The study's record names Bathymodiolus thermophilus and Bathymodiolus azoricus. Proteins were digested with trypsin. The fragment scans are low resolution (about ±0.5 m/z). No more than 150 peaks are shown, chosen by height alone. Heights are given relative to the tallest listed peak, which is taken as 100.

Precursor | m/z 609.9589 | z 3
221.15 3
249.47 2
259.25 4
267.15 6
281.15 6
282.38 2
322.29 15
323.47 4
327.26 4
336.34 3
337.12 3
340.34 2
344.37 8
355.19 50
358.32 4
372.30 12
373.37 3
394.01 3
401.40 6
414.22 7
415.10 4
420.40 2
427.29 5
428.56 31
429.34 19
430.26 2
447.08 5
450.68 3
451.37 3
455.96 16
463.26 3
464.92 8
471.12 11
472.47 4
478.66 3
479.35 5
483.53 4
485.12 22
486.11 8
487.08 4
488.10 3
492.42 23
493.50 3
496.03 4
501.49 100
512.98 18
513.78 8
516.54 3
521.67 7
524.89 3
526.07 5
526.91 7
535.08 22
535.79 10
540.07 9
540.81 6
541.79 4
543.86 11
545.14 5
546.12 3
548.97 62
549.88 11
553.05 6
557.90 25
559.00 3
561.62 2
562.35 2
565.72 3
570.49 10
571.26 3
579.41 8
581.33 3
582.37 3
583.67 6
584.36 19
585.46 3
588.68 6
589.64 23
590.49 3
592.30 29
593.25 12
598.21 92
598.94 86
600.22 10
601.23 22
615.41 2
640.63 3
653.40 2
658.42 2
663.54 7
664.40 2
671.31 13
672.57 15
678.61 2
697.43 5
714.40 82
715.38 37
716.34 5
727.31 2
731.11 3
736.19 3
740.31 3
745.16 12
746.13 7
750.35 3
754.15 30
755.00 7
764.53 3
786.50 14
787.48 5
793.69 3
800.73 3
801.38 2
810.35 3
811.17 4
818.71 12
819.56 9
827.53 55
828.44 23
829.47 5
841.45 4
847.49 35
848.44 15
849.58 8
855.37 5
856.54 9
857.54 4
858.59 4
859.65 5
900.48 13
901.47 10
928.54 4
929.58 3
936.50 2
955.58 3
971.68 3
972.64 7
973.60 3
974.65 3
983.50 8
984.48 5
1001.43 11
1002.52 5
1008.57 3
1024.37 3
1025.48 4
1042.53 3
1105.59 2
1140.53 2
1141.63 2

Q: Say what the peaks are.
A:
mz,ion
322.29,y(2)
455.96,y(7)-H2O++
471.12,b(4)
485.12,y(3)
486.11,y(3) M+1
492.42,b(9)-H2O++
501.49,b(9)++
512.98,y(8)-H2O++
548.97,b(10)-H2O++
557.90,b(10)++
570.49,y(9)-H2O++
584.36,b(5)
585.46,b(5) M+1
671.31,b(6)
672.57,b(12)++
714.40,y(5)
715.38,y(5) M+1
754.15,b(13)++
786.50,b(7)
787.48,b(7) M+1
827.53,y(6) or b(14)++
900.48,b(8)
901.47,b(8) M+1
928.54,y(7)
929.58,y(7) M+1
1001.43,b(9)
1002.52,b(9) M+1
1042.53,y(8)

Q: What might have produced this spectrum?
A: RAENLSDNTLDNYFR 0.99

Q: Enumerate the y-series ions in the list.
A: y2, y3, y5, y7 and y8.